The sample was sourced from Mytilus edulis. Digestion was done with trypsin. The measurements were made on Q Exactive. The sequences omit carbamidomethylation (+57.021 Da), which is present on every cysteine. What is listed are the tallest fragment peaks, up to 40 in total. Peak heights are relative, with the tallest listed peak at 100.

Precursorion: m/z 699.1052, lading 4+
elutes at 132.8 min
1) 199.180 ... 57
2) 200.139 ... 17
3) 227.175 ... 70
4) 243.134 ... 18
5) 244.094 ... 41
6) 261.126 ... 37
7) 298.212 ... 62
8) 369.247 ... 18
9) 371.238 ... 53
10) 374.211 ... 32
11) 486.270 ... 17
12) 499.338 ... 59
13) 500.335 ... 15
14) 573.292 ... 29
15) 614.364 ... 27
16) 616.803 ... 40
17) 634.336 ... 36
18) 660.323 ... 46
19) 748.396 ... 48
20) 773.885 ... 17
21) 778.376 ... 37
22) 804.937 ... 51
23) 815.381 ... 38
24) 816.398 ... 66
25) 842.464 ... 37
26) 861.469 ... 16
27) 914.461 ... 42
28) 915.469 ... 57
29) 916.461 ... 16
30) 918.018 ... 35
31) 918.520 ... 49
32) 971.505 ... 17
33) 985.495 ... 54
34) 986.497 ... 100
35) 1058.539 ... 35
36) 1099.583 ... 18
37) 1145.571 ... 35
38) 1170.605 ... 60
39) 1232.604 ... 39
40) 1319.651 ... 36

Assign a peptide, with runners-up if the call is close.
{"GPAFIEYIDQLNLSSSSEDIDKPVR": "99%"}

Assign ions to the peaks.
371.238: y3, 499.338: y4, 614.364: y5, 842.464: y7, 971.505: y8, 1058.539: y9, 1145.571: y10, 573.292: y10 2+, 1232.604: y11, 616.803: y11 2+, 1319.651: y12, 660.323: y12 2+, 773.885: y14 2+, 486.270: b5, 778.376: b7

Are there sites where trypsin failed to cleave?
No, none.